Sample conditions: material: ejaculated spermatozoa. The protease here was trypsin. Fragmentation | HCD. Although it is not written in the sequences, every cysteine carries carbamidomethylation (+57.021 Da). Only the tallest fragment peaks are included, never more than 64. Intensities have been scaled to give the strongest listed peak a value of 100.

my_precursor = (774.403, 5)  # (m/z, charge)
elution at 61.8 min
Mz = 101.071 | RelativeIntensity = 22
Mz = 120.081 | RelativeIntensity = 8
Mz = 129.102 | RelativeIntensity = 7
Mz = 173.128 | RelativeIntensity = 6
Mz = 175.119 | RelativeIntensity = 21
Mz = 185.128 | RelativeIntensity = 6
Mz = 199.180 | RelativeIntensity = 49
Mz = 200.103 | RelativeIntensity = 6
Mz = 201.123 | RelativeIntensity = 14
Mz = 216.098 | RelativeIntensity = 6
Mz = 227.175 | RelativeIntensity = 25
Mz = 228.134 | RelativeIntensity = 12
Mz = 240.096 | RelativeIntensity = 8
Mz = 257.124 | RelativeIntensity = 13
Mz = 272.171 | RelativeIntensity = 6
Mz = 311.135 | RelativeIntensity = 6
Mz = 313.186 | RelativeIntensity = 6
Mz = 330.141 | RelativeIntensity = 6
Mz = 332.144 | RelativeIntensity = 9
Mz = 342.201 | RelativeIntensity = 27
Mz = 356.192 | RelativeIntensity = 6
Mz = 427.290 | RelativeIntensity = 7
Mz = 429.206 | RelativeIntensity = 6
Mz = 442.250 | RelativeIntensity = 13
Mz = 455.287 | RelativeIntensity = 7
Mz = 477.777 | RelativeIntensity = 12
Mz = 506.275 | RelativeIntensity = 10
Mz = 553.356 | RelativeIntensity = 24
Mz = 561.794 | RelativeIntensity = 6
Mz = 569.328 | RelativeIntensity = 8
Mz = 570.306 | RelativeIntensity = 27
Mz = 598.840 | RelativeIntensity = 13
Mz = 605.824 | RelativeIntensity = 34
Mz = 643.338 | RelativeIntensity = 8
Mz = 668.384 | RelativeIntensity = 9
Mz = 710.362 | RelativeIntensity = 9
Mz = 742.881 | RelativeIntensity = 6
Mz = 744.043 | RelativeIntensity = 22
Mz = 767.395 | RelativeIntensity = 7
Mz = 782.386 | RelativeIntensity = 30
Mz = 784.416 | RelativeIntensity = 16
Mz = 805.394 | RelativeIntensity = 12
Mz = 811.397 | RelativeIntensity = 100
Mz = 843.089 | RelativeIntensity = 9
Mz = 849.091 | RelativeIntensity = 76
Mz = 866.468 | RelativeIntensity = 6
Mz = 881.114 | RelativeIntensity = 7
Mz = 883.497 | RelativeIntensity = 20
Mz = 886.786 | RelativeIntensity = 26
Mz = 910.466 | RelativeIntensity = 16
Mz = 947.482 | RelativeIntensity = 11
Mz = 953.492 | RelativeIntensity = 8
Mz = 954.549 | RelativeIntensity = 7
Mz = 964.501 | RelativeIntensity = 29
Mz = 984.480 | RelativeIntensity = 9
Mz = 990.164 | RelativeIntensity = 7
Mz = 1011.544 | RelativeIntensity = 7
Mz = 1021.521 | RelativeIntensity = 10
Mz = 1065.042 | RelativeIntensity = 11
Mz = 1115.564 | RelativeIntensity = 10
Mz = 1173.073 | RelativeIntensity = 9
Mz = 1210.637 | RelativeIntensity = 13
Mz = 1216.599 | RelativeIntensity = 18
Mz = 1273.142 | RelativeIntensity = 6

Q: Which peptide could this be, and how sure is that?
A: {"ILDINSQVQQALLSDTSNPAYREDIEASKDHLKR": "99%"}

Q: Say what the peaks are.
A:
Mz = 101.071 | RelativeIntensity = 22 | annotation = immonium Q
Mz = 120.081 | RelativeIntensity = 8 | annotation = n/a
Mz = 129.102 | RelativeIntensity = 7 | annotation = n/a
Mz = 173.128 | RelativeIntensity = 6 | annotation = internal-LS-28
Mz = 175.119 | RelativeIntensity = 21 | annotation = y1
Mz = 185.128 | RelativeIntensity = 6 | annotation = internal-AL
Mz = 199.180 | RelativeIntensity = 49 | annotation = a2
Mz = 200.103 | RelativeIntensity = 6 | annotation = internal-QA
Mz = 201.123 | RelativeIntensity = 14 | annotation = internal-LS
Mz = 216.098 | RelativeIntensity = 6 | annotation = internal-SQ
Mz = 227.175 | RelativeIntensity = 25 | annotation = b2
Mz = 228.134 | RelativeIntensity = 12 | annotation = internal-IN
Mz = 240.096 | RelativeIntensity = 8 | annotation = n/a
Mz = 257.124 | RelativeIntensity = 13 | annotation = internal-QQ
Mz = 272.171 | RelativeIntensity = 6 | annotation = n/a
Mz = 311.135 | RelativeIntensity = 6 | annotation = n/a
Mz = 313.186 | RelativeIntensity = 6 | annotation = internal-QAL
Mz = 330.141 | RelativeIntensity = 6 | annotation = internal-NSQ
Mz = 332.144 | RelativeIntensity = 9 | annotation = n/a
Mz = 342.201 | RelativeIntensity = 27 | annotation = b3
Mz = 356.192 | RelativeIntensity = 6 | annotation = internal-QVQ
Mz = 427.290 | RelativeIntensity = 7 | annotation = a4
Mz = 429.206 | RelativeIntensity = 6 | annotation = internal-NSQV
Mz = 442.250 | RelativeIntensity = 13 | annotation = n/a
Mz = 455.287 | RelativeIntensity = 7 | annotation = b4
Mz = 477.777 | RelativeIntensity = 12 | annotation = y8(2+)
Mz = 506.275 | RelativeIntensity = 10 | annotation = n/a
Mz = 553.356 | RelativeIntensity = 24 | annotation = y4
Mz = 561.794 | RelativeIntensity = 6 | annotation = n/a
Mz = 569.328 | RelativeIntensity = 8 | annotation = b5
Mz = 570.306 | RelativeIntensity = 27 | annotation = n/a
Mz = 598.840 | RelativeIntensity = 13 | annotation = y10(2+)
Mz = 605.824 | RelativeIntensity = 34 | annotation = n/a
Mz = 643.338 | RelativeIntensity = 8 | annotation = y16(3+)
Mz = 668.384 | RelativeIntensity = 9 | annotation = y5
Mz = 710.362 | RelativeIntensity = 9 | annotation = y18(3+)
Mz = 742.881 | RelativeIntensity = 6 | annotation = n/a
Mz = 744.043 | RelativeIntensity = 22 | annotation = y19(3+)
Mz = 767.395 | RelativeIntensity = 7 | annotation = b7-17
Mz = 782.386 | RelativeIntensity = 30 | annotation = y20(3+)
Mz = 784.416 | RelativeIntensity = 16 | annotation = b7
Mz = 805.394 | RelativeIntensity = 12 | annotation = n/a
Mz = 811.397 | RelativeIntensity = 100 | annotation = y21(3+)
Mz = 843.089 | RelativeIntensity = 9 | annotation = n/a
Mz = 849.091 | RelativeIntensity = 76 | annotation = y22(3+)
Mz = 866.468 | RelativeIntensity = 6 | annotation = b8-17
Mz = 881.114 | RelativeIntensity = 7 | annotation = n/a
Mz = 883.497 | RelativeIntensity = 20 | annotation = n/a
Mz = 886.786 | RelativeIntensity = 26 | annotation = y23(3+)
Mz = 910.466 | RelativeIntensity = 16 | annotation = y24(3+)
Mz = 947.482 | RelativeIntensity = 11 | annotation = n/a
Mz = 953.492 | RelativeIntensity = 8 | annotation = n/a
Mz = 954.549 | RelativeIntensity = 7 | annotation = y8
Mz = 964.501 | RelativeIntensity = 29 | annotation = y16(2+)
Mz = 984.480 | RelativeIntensity = 9 | annotation = n/a
Mz = 990.164 | RelativeIntensity = 7 | annotation = n/a
Mz = 1011.544 | RelativeIntensity = 7 | annotation = b9
Mz = 1021.521 | RelativeIntensity = 10 | annotation = y17(2+)
Mz = 1065.042 | RelativeIntensity = 11 | annotation = y18(2+)
Mz = 1115.564 | RelativeIntensity = 10 | annotation = y19(2+)
Mz = 1173.073 | RelativeIntensity = 9 | annotation = y20(2+)
Mz = 1210.637 | RelativeIntensity = 13 | annotation = b11
Mz = 1216.599 | RelativeIntensity = 18 | annotation = y21(2+)
Mz = 1273.142 | RelativeIntensity = 6 | annotation = y22(2+)

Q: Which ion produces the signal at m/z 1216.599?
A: For m/z 1216.599, the assignment is y21(2+): the last 21 residues (SDTSNPAYREDIEASKDHLKR), charge 2+.

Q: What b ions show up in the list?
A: b2, b3, b4, b5, b7, b9 and b11.